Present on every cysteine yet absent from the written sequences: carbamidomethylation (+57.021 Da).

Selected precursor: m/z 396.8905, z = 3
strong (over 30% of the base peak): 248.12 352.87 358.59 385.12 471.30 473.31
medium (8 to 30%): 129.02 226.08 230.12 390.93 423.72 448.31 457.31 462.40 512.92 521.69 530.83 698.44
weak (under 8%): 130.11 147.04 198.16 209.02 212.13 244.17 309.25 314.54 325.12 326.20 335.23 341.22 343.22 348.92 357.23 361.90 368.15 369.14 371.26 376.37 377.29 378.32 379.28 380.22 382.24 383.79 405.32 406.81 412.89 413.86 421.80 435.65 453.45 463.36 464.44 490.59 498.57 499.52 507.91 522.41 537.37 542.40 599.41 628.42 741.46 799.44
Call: DKVREIAETK (confident, 99%)
Formula: C50H89N15O18
Precursor error: -1.1 ppm
Share of listed intensity explained: 66%
Bond coverage: 8 of 9
Species: Bacillus subtilis
Stretches of unproven order: R4-E5
Peak assignments: 129.02 -> y1-H2O | 147.04 -> y1 | 226.08 -> b2-H2O | 230.12 -> y2-H2O | 244.17 -> b2 | 248.12 -> y2 | 343.22 -> b3 | 358.59 -> y9+++ | 371.26 -> b6++ | 390.93 -> p-H2O+++ | 406.81 -> b7++ | 423.72 -> y7++ | 448.31 -> y4 | 462.40 -> b8-H2O++ | 471.30 -> b8++ | 473.31 -> y8++ | 512.92 -> b9-H2O++ | 521.69 -> b9++ | 537.37 -> y9++ | 628.42 -> b5 | 741.46 -> b6

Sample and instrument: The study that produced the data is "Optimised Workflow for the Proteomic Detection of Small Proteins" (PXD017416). Sample species: Bacillus subtilis subsp. subtilis str. 168. Recorded for this sample: strain: 168 trp+; material: cells (intracellular proteins); extract: Arg-C digest; method: LTQ Orbitrap Elite, CID. MS2 fragmentation method: CID. Fragment tolerance: 0.5 m/z.